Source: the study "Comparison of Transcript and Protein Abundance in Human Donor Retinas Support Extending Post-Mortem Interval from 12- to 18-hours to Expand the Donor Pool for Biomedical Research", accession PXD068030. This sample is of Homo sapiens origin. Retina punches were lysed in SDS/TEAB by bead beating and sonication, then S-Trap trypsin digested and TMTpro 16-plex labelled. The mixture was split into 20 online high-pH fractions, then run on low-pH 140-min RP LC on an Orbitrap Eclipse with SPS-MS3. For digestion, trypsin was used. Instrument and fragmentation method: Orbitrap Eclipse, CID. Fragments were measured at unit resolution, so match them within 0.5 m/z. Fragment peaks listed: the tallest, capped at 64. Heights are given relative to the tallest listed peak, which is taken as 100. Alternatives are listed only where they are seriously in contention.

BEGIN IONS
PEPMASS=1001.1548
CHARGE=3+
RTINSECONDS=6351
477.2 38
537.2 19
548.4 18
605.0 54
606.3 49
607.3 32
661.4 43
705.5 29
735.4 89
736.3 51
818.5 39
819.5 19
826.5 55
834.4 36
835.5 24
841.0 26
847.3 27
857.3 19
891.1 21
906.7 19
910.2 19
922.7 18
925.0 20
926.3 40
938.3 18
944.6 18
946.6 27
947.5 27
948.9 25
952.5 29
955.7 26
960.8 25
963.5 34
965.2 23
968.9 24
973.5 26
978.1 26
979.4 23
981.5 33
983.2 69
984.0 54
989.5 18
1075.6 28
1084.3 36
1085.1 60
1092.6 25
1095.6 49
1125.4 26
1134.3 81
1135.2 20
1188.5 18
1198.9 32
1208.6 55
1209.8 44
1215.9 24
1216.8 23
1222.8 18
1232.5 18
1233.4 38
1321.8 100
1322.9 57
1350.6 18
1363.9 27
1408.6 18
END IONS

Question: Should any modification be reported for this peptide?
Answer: Yes, the peptide has a TMTpro tag on the N-terminus.

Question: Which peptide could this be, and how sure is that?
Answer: [+304.2071]-ALDTLYNIISNEEEEEVEENSTR - confident

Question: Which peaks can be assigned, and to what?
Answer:
477.2  y4
606.3  y5
705.5  b4
735.4  y6
736.3  y6 iso1
818.5  b5
819.5  b5 iso1
826.5  b12 2+
834.4  y7
835.5  y7 iso1
841.0  y14 2+
891.1  b13 2+
946.6  b14-H2O 2+
955.7  b14 2+
963.5  y8
981.5  b6
1092.6  y9 or y18 2+
1095.6  b7
1134.3  b17 2+
1198.9  b18 2+
1208.6  b8
1209.8  b8 iso1
1321.8  b9
1322.9  b9 iso1
1350.6  y11
1363.9  b21 2+

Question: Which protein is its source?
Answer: General vesicular transport factor p115 (USO1, O60763), residues 82 to 104.

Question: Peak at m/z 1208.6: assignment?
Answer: Ion b8 is the peak at m/z 1208.6: the first 8 residues (ALDTLYNI), charge 1+.

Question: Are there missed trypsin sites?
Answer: Zero.